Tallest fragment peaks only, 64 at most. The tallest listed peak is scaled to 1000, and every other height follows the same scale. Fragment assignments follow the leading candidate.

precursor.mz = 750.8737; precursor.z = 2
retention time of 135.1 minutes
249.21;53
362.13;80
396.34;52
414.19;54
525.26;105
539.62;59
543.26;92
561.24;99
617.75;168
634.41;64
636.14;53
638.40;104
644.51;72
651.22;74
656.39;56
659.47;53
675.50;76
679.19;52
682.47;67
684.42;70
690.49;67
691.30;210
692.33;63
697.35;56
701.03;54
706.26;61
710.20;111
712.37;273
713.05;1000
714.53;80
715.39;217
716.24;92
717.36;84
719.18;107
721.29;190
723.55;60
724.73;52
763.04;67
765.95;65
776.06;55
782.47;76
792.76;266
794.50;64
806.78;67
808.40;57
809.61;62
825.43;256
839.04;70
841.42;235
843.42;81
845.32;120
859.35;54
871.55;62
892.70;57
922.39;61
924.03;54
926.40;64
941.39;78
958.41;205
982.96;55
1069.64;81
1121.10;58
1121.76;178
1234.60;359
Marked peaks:
  543.26 y4
  656.39 y5 +L
  414.19 b4
  561.24 b5 +F
  845.32 b8 +NGL
  958.41 b9 +L
  1234.60 b11 +YL
  249.21 y2-18
  362.13 y3-18
  525.26 y4-18
  638.40 y5-18
  808.40 y7-18
  1069.64 y9-18
  941.39 b9-17
Sequence: DPNSFNGLLYLFT
P(correct): 0.99
Modifications: none
Share of listed intensity explained: 21%
Cleavages seen: 5 of 12
Protein: TBC domain-containing protein C215.01 (SPBC215.01, O43048)
Protein's organism: Schizosaccharomyces pombe
Residues the ladder does not order: D1-S4, N6-L8, Y10-L11, F12-T13

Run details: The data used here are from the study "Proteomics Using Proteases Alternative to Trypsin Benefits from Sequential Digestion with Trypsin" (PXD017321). Derived from Schizosaccharomyces pombe OY26. Experimental condition: strain: oy26; material: whole cell lysate; extract: in-gel digest with AspN. Proteolytic enzyme: Asp-N. Acquired on LTQ Orbitrap Elite with CID. Fragment tolerance: 0.5 m/z.